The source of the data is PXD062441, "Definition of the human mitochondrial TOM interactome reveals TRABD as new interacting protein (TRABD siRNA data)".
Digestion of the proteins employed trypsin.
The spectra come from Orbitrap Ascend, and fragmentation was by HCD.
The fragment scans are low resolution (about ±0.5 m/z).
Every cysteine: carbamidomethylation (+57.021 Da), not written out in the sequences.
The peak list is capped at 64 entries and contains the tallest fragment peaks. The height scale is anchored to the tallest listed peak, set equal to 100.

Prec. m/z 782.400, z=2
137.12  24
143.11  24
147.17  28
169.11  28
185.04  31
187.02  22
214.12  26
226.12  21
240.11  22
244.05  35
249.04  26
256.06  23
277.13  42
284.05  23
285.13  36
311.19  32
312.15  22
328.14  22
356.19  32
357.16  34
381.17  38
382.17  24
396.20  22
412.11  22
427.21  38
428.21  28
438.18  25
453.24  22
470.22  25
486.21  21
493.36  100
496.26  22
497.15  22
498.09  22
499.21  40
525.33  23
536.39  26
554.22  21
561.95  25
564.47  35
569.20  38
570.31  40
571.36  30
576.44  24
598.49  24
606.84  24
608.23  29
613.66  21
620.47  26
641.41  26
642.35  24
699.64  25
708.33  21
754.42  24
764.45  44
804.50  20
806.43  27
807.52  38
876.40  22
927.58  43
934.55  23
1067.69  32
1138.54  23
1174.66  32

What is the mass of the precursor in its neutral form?
Multiplying (m/z − 1.00728) by 2 gives a neutral mass of 1562.785 Da.

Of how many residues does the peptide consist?
13 residues.

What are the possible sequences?
FELSCYSLAPQIK(+8) - 99%

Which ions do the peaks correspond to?
ion	m/z
y1-H2O	137.12
b2	277.13
y3	396.20
y4	493.36
y5	564.47
y7	764.45
y8	927.58
y10	1174.66

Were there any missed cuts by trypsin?
No missed cleavages.

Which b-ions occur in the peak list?
b2.

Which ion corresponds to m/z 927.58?
The peak at m/z 927.58 is y8: the last 8 residues (YSLAPQIK), charge 1+.

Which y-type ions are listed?
y3, y4, y5, y7, y8 and y10.